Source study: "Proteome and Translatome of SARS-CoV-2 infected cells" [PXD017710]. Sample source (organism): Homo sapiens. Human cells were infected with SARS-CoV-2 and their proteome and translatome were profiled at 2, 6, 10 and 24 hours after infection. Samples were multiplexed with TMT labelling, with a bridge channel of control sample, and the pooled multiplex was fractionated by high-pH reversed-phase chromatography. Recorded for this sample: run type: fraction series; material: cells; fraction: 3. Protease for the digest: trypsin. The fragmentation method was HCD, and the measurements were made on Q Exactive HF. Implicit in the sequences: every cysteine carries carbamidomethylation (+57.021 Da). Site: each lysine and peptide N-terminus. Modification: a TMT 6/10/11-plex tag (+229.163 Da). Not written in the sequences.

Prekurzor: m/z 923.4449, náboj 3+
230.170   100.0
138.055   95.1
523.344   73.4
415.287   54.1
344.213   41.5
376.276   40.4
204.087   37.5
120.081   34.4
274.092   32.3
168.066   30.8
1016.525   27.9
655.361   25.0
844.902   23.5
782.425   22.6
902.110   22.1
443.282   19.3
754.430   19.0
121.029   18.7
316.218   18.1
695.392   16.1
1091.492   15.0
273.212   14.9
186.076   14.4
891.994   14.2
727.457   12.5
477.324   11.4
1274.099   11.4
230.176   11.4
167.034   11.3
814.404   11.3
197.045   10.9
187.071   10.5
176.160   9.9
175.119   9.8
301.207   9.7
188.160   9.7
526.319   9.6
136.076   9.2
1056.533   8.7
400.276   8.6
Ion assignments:
y_1 +K	376.276
y_2 +F	523.344
y_4 +GD	695.392
y_5 +S	782.425
y_7 +SF	1016.525
b_1 +N	344.213
b_2 +V	443.282
b_3-CH4SO	526.319
b_4-CH4SO	655.361
b_5-CH4SO	754.430
a_1	316.218
a_2	415.287
p-CH4SO 3+	902.110
immonium F	120.081
whole tag	230.170
ID: NVM[+15.9949]EVFREEEEDSFSGDFK - very likely
Modified residues: oxidation on M3
Chemical formula: C115[13C]8H184N26[15N]2O42S
Calculated monoisotopic mass: 2767.3053 Da
Error: +2.7 ppm
Matched intensity: 54%
Bond coverage: 7 of 18
Source protein: Ankyrin repeat and SAM domain-containing protein 4B (ANKS4B, Q8N8V4)
Position in protein: 229-247
Measured neutral mass: 2767.313 Da